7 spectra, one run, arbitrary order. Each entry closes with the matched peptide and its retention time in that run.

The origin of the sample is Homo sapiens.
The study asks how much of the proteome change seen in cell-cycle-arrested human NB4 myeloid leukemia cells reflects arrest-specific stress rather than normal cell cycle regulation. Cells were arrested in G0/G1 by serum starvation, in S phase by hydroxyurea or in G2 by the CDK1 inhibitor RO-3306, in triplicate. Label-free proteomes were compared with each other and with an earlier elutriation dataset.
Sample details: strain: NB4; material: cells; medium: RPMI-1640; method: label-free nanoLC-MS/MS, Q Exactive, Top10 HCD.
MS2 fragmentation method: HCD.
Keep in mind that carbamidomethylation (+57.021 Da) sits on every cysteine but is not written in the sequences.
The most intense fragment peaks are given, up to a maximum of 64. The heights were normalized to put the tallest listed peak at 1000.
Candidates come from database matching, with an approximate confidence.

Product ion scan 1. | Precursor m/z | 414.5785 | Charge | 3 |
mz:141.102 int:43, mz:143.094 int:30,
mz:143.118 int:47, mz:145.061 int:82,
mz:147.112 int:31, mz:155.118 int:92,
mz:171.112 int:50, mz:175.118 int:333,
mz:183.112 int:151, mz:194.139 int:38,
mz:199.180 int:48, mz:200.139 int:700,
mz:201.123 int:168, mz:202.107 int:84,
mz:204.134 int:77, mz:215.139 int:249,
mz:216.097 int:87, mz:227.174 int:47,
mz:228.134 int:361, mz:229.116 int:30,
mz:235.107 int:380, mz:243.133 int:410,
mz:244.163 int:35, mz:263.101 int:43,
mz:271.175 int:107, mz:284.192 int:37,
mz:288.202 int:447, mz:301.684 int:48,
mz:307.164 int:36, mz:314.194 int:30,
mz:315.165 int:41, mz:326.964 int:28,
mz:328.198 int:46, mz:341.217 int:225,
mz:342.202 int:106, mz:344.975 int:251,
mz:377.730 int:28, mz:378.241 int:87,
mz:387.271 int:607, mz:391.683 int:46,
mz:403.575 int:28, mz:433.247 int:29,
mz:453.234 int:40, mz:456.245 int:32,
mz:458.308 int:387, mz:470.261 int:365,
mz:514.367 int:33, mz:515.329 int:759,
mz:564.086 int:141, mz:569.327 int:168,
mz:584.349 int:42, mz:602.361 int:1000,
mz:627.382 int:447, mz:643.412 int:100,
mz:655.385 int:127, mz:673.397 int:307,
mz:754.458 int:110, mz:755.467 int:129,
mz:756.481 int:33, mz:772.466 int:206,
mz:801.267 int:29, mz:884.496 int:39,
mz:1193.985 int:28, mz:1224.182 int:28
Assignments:
175.118 → y1 +R
288.202 → y2 +L
387.271 → y3 +V
194.139 → y3++
458.308 → y4 +A
515.329 → y5 +G
602.361 → y6 +S
301.684 → y6++
673.397 → y7 +A
772.466 → y8 +V
228.134 → b2 +NI
341.217 → b3 +L
470.261 → b4 +E
569.327 → b5 +V
271.175 → y2-NH3
584.349 → y6-H2O
655.385 → y7-H2O
328.198 → y7-H2O++
754.458 → y8-H2O
377.730 → y8-H2O++
453.234 → b4-NH3
200.139 → a2
143.118 → int. VA-CO
145.061 → int. SG
171.112 → int. VA
199.180 → int. IL-CO
201.123 → int. EV-CO
215.139 → int. LE-CO
216.097 → int. ASG
227.174 → int. IL
229.116 → int. EV
243.133 → int. LE
315.165 → int. VASG
342.202 → int. LEV
Candidates: {"NILEVASGAVLR": "firm, 99%"}
Retention time: 82.4 min

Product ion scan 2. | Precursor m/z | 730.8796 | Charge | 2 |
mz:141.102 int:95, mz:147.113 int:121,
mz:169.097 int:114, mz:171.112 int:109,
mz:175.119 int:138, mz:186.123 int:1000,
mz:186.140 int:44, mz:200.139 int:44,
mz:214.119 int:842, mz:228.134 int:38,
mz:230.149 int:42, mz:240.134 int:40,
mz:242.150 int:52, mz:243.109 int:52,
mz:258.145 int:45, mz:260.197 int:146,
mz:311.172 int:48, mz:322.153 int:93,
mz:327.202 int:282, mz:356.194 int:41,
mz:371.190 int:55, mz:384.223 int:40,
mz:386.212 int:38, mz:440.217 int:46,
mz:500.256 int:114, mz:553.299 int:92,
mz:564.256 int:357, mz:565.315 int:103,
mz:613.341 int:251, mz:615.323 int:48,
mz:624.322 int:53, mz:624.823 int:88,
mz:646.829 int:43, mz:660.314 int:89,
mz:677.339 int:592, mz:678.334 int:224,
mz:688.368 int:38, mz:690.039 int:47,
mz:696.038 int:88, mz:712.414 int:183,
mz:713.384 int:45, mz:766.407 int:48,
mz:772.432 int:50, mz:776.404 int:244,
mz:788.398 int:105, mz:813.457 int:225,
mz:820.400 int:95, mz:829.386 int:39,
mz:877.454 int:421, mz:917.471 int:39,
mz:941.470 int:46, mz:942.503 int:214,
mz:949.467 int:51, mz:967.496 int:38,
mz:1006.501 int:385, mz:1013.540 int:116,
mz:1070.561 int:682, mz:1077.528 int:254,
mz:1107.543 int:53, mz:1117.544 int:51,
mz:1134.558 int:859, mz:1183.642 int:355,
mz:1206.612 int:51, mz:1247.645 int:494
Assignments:
175.119 → y1 +R
322.153 → y2 +M[Oxidation]
564.256 → y4 +NQ
677.339 → y5 +L
776.404 → y6 +V
877.454 → y7 +T
1006.501 → y8 +E
1077.528 → y9 +A
1134.558 → y10 +G
1247.645 → y11 +L
624.322 → y11++
214.119 → b2 +NV
327.202 → b3 +L
384.223 → b4 +G
386.212 → y3-CH4SO
500.256 → y4-CH4SO
613.341 → y5-CH4SO
660.314 → y5-NH3
712.414 → y6-CH4SO
813.457 → y7-CH4SO
942.503 → y8-CH4SO
1013.540 → y9-CH4SO
1070.561 → y10-CH4SO
1183.642 → y11-CH4SO
615.323 → y11-H2O++
766.407 → b8-H2O
186.123 → a2
171.112 → int. LG
200.139 → int. LN-CO
228.134 → int. LN
242.150 → int. LGA
243.109 → int. NQ
356.194 → int. LNQ
371.190 → int. LGAE
Candidates: {"NVLGAETVLNQM[Oxidation]R": "firm, 99%"}
Retention time: 62.5 min

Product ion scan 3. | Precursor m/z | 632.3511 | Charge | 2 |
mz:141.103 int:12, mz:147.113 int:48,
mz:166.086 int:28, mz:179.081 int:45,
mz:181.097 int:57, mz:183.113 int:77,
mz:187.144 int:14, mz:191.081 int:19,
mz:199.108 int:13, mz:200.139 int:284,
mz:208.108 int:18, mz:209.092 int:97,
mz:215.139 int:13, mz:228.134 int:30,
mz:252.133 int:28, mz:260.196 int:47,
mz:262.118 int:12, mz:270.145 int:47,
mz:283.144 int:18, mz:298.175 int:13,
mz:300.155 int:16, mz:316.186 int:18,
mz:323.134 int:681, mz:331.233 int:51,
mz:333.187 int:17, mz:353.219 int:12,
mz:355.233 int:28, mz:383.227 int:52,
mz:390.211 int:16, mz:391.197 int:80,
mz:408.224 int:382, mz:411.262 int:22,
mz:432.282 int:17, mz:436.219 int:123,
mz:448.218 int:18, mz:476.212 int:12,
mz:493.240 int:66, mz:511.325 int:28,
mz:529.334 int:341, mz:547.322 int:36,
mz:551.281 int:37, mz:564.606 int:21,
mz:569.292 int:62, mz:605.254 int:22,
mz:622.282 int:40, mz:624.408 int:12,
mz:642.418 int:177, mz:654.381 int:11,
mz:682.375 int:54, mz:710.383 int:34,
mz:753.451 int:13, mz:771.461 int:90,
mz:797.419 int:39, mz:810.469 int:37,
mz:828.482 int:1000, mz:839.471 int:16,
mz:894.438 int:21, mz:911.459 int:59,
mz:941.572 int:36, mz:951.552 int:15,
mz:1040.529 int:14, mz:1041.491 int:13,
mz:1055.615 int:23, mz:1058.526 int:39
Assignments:
147.113 → y1 +K
260.196 → y2 +L
331.233 → y3 +A
432.282 → y4 +T
529.334 → y5 +P
642.418 → y6 +L
771.461 → y7 +E
828.482 → y8 +G
941.572 → y9 +I
1055.615 → y10 +N
209.092 → b2 +[Gln->pyro-Glu]-QP
323.134 → b3 +N
436.219 → b4 +I
493.240 → b5 +G
622.282 → b6 +E
511.325 → y5-H2O
624.408 → y6-H2O
753.451 → y7-H2O
810.469 → y8-H2O
191.081 → b2-H2O
476.212 → b5-NH3
605.254 → b6-NH3
181.097 → a2
408.224 → a4
199.108 → int. PT
200.139 → int. NI-CO
228.134 → int. NI
252.133 → int. PTA-H2O
270.145 → int. PTA
300.155 → int. IGE
383.227 → int. LPTA
Candidates: {"[Gln->pyro-Glu]-QPNIGELPTALK": "firm, 99%"}
Retention time: 88.9 min

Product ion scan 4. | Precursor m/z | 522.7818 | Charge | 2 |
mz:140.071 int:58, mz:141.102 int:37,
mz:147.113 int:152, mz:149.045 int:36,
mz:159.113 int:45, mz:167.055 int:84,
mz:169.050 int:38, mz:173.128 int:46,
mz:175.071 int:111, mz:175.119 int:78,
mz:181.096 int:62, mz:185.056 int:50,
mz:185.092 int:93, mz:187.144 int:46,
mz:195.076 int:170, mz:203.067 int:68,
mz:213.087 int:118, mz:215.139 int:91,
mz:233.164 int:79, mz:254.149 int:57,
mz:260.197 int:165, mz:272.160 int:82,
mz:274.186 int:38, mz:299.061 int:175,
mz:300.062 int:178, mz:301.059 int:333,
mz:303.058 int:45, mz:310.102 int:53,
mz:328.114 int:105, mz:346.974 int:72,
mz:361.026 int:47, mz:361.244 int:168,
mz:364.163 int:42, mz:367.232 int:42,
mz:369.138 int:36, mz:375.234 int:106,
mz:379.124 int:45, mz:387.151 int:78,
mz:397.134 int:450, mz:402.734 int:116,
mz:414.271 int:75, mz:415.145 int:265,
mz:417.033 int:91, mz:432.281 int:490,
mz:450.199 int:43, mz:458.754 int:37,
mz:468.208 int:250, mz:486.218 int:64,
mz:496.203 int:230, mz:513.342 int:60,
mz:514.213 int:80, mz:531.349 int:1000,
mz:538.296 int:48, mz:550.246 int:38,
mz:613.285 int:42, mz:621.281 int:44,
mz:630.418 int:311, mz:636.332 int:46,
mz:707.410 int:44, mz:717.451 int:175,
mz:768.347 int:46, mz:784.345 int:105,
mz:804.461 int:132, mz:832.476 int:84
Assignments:
147.113 → y1 +K
260.197 → y2 +L
361.244 → y3 +T
432.281 → y4 +A
531.349 → y5 +V
630.418 → y6 +V
717.451 → y7 +S
832.476 → y8 +D
213.087 → b2 +[Gln->pyro-Glu]-QT
328.114 → b3 +D
415.145 → b4 +S
514.213 → b5 +V
613.285 → b6 +V
414.271 → y4-H2O
513.342 → y5-H2O
458.754 → y9-NH3++
195.076 → b2-H2O
310.102 → b3-H2O
397.134 → b4-H2O
496.203 → b5-H2O
768.347 → b8-NH3
185.092 → a2
387.151 → a4
486.218 → a5
175.071 → int. DS-CO
185.056 → int. DS-H2O
187.144 → int. TL-CO
203.067 → int. DS
215.139 → int. TL
254.149 → int. VAT-H2O
272.160 → int. VAT
Candidates: {"[Gln->pyro-Glu]-QTDSVVATLK": "firm, 99%"}
Retention time: 68.5 min

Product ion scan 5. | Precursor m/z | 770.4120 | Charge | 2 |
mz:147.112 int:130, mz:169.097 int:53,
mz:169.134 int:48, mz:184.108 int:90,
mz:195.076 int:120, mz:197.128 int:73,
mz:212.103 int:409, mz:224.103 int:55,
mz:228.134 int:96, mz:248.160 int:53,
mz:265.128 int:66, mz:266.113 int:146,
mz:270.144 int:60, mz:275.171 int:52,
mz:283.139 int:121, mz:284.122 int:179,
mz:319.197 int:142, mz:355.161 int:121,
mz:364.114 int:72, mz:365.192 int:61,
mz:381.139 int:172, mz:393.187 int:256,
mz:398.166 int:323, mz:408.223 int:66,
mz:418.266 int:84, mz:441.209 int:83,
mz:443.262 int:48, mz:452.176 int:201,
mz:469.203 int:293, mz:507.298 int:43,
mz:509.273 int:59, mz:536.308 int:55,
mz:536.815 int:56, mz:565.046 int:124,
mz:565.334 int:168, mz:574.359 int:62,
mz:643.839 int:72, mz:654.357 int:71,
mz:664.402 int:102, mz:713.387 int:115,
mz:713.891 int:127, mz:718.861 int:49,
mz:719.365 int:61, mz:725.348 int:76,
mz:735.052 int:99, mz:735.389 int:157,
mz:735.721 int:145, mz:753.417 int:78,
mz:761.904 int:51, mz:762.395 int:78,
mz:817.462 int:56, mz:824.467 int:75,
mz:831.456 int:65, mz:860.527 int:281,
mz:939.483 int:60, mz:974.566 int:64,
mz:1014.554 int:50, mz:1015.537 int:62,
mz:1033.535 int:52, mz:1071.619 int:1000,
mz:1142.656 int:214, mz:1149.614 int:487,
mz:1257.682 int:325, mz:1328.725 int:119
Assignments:
147.112 → y1 +K
248.160 → y2 +T
319.197 → y3 +A
418.266 → y4 +V
565.334 → y5 +F
664.402 → y6 +V
860.527 → y8 +PV
974.566 → y9 +N
1071.619 → y10 +P
536.308 → y10++
1142.656 → y11 +A
1257.682 → y12 +D
1328.725 → y13 +A
713.387 → y14++ +P
212.103 → b2 +NP
283.139 → b3 +A
398.166 → b4 +D
469.203 → b5 +A
195.076 → b2-NH3
265.128 → b3-H2O
266.113 → b3-NH3
381.139 → b4-NH3
452.176 → b5-NH3
184.108 → a2
441.209 → a5
761.904 → precursor-NH3++
169.097 → int. PA
169.134 → int. PV-CO
197.128 → int. PV
284.122 → int. PAD
355.161 → int. PADA
408.223 → int. PNPV
443.262 → int. PVVF
654.357 → int. PNPVVF
713.891 → y14++ isotope
Candidates: {"NPADAPNPVVFVATK": "firm, 99%"}
Retention time: 71.6 min

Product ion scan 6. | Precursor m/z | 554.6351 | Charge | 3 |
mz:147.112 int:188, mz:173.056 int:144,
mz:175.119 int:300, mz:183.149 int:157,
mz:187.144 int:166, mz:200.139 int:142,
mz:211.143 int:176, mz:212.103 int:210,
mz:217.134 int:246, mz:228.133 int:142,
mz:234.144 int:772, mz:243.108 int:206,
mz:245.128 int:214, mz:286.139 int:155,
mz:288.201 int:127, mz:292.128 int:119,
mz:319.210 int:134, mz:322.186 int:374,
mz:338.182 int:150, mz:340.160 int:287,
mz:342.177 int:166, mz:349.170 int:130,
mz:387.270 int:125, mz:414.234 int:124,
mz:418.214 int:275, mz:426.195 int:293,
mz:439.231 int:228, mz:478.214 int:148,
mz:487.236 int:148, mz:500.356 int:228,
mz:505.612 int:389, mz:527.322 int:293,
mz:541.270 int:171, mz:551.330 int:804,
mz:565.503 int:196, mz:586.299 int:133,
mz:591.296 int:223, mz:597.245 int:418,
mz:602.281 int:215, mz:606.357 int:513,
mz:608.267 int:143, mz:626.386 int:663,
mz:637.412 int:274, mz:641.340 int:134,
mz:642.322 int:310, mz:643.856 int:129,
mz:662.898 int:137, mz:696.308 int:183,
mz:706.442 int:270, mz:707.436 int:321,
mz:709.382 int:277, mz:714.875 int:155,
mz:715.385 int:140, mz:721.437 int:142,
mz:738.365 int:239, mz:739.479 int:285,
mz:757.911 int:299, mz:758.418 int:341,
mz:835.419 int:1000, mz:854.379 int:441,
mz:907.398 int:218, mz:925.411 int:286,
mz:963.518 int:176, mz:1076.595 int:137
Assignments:
147.112 → y1 +K
234.144 → y2 +S
349.170 → y3 +D
478.214 → y4 +E
591.296 → y5 +L
738.365 → y6 +F
835.419 → y7 +P
418.214 → y7++
963.518 → y8 +K
1076.595 → y9 +L
709.382 → y12++ +NQV
757.911 → y13++ +P
505.612 → y13+++
245.128 → b2 +FP
487.236 → b4 +NQ
586.299 → b5 +V
414.234 → b7++ +LK
714.875 → b12++
643.856 → y11-NH3++
217.134 → a2
340.160 → int. PNQ
342.177 → int. NQV
439.231 → int. PNQV
602.281 → int. PFLED
758.418 → y13++ isotope
Candidates: {"FPNQVLKPFLEDSK": "firm, 99%"}
Retention time: 74.1 min

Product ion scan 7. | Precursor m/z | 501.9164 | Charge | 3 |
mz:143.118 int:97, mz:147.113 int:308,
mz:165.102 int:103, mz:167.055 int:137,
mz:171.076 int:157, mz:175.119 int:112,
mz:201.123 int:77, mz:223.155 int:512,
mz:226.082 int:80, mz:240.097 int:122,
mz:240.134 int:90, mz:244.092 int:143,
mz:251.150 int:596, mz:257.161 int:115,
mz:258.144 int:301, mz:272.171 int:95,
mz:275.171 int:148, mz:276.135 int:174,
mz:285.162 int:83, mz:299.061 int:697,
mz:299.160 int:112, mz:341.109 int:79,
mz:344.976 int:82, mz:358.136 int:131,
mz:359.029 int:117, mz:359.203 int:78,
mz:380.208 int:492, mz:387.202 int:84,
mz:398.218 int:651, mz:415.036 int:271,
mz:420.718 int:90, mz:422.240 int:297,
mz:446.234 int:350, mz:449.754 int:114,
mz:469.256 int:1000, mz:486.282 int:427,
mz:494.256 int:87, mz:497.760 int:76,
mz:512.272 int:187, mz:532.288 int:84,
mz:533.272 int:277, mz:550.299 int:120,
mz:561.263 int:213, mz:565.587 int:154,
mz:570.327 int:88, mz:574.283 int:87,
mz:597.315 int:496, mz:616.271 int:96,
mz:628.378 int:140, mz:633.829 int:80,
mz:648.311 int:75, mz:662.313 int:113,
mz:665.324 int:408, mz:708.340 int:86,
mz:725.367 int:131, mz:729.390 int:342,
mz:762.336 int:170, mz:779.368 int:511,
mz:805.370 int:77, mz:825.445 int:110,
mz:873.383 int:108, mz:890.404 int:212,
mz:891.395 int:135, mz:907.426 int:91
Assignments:
147.113 → y1 +K
275.171 → y2 +Q
422.240 → y3 +F
550.299 → y4 +Q
665.324 → y5 +D
779.368 → y6 +N
907.426 → y7 +Q
251.150 → b2 +HI
398.218 → b3 +F
469.256 → b4 +A
597.315 → b5 +Q
299.160 → b5++
725.367 → b6 +Q
257.161 → y2-H2O
258.144 → y2-NH3
532.288 → y4-H2O
533.272 → y4-NH3
762.336 → y6-NH3
890.404 → y7-NH3
380.208 → b3-H2O
708.340 → b6-NH3
223.155 → a2
244.092 → int. DQ
276.135 → int. QF
358.136 → int. QND
Candidates: {"HIFAQQNDQFQK": "firm, 99%"}
Retention time: 41.9 min